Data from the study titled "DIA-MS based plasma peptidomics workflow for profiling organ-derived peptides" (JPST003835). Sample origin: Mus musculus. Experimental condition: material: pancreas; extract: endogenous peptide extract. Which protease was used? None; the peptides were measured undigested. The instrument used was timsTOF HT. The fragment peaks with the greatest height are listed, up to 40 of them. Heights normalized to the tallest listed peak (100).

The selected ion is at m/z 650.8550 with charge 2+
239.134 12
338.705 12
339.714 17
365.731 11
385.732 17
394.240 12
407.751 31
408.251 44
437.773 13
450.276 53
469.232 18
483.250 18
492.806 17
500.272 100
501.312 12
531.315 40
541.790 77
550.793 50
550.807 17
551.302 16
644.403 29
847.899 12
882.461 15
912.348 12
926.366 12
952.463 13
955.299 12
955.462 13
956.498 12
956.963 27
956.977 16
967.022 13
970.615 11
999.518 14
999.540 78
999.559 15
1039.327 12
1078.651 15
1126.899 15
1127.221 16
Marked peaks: 531.315 y5 | 644.403 y6 +L | 999.540 y9 +PEE | 500.272 y9 2+ | 550.793 y10 2+ +T | 541.790 y10-H2O 2+ | 469.232 int(PEEL)
First choice: ISTPEELGLDKV (90%)
PTMs: none | Error: +2.5 ppm | Explained intensity: 41% | Bonds covered: 4 of 11 | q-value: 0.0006 | Organism: Mus musculus